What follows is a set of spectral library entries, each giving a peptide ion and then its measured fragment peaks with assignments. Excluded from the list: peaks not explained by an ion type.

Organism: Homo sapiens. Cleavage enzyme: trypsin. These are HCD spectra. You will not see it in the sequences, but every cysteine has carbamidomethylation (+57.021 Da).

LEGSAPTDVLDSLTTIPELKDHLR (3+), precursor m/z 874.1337
m/z 175.120, height 5, ann y1;
m/z 215.139, height 28, ann a2;
m/z 243.134, height 30, ann b2;
m/z 300.155, height 11, ann b3;
m/z 314.135, height 12, ann int. PTD;
m/z 345.140, height 5, ann int. EGSA;
m/z 369.174, height 5, ann b4-H2O;
m/z 387.186, height 8, ann b4;
m/z 413.202, height 16, ann int. PTDV;
m/z 425.261, height 13, ann y3;
m/z 430.229, height 11, ann a5;
m/z 440.212, height 7, ann b5-H2O;
m/z 458.221, height 5, ann b5;
m/z 504.284, height 18, ann y8^2;
m/z 526.290, height 5, ann int. PTDVL;
m/z 641.314, height 11, ann int. PTDVLD;
m/z 781.472, height 6, ann y6;
m/z 819.448, height 6, ann y14^2;
m/z 875.984, height 6, ann y15^2;
m/z 925.522, height 5, ann y16^2;
m/z 983.030, height 6, ann y17^2;
m/z 1007.562, height 100, ann y8;
m/z 1033.559, height 9, ann y18^2;
m/z 1073.090, height 7, ann y19-H2O^2;
m/z 1082.082, height 56, ann y19^2;
m/z 1117.607, height 10, ann y20^2;
m/z 1120.649, height 10, ann y9;
m/z 1189.634, height 20, ann y22^2;
m/z 1221.696, height 15, ann y10;
m/z 1322.741, height 22, ann y11;
m/z 1435.833, height 6, ann y12;
m/z 1522.843, height 9, ann y13;
m/z 1637.880, height 12, ann y14;
m/z 1750.956, height 7, ann y15
Conf.: 99%

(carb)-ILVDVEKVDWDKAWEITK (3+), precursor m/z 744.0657
m/z 129.102, height 100, ann a1;
m/z 130.086, height 6, ann y1-NH3;
m/z 147.113, height 10, ann y1;
m/z 157.097, height 43, ann b1;
m/z 159.092, height 9, ann imm. W;
m/z 185.165, height 13, ann int. LV-CO;
m/z 187.107, height 10, ann int. VD-CO;
m/z 213.160, height 5, ann int. LV;
m/z 215.102, height 12, ann int. VD;
m/z 229.118, height 3, ann int. VE;
m/z 230.150, height 6, ann y2-H2O;
m/z 240.134, height 16, ann int. EK-H2O;
m/z 248.160, height 23, ann y2;
m/z 258.123, height 4, ann int. AW;
m/z 258.144, height 6, ann int. EK;
m/z 270.181, height 41, ann b2;
m/z 314.171, height 7, ann int. VDV;
m/z 316.129, height 5, ann int. WE;
m/z 328.186, height 13, ann int. LVD;
m/z 343.198, height 3, ann int. KVD;
m/z 344.144, height 7, ann int. DVE;
m/z 357.212, height 5, ann int. VEK;
m/z 361.244, height 12, ann y3;
m/z 369.249, height 3, ann b3;
m/z 387.165, height 6, ann int. AWE;
m/z 443.213, height 4, ann int. VDVE;
m/z 472.238, height 5, ann int. DVEK;
m/z 484.277, height 3, ann b4;
m/z 490.286, height 11, ann y4;
m/z 676.365, height 13, ann y5;
m/z 747.399, height 12, ann y6;
m/z 759.901, height 8, ann y12^2;
m/z 815.414, height 4, ann y13-H2O^2;
m/z 824.422, height 10, ann y13^2;
m/z 873.955, height 6, ann y14^2;
m/z 874.455, height 9, ann y14^2 13C;
m/z 875.497, height 12, ann y7;
m/z 922.957, height 3, ann y15-NH3^2;
m/z 931.468, height 17, ann y15^2;
m/z 981.001, height 12, ann y16^2;
m/z 990.520, height 6, ann y8;
m/z 1037.547, height 6, ann y17^2;
m/z 1176.605, height 9, ann y9;
m/z 1291.628, height 18, ann y10;
m/z 1390.696, height 13, ann y11;
m/z 1518.791, height 4, ann y12
Conf.: 99%

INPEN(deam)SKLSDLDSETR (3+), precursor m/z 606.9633
m/z 102.055, height 18, ann imm. E;
m/z 175.119, height 61, ann y1;
m/z 200.139, height 30, ann a2;
m/z 211.107, height 46, ann b2-NH3;
m/z 228.134, height 81, ann b2;
m/z 276.166, height 45, ann y2;
m/z 342.129, height 34, ann int. PEN(deam);
m/z 492.239, height 50, ann y4;
m/z 531.253, height 83, ann y14^3;
m/z 625.817, height 31, ann y11^2;
m/z 683.327, height 55, ann y12^2;
m/z 720.353, height 33, ann y6;
m/z 738.846, height 14, ann y13-H2O^2;
m/z 739.344, height 17, ann y13-H2O^2 13C;
m/z 747.848, height 17, ann y13^2;
m/z 787.373, height 18, ann y14-H2O^2;
m/z 796.374, height 100, ann y14^2;
m/z 835.378, height 18, ann y7;
m/z 922.408, height 59, ann y8;
m/z 1035.493, height 35, ann y9
Conf.: 99%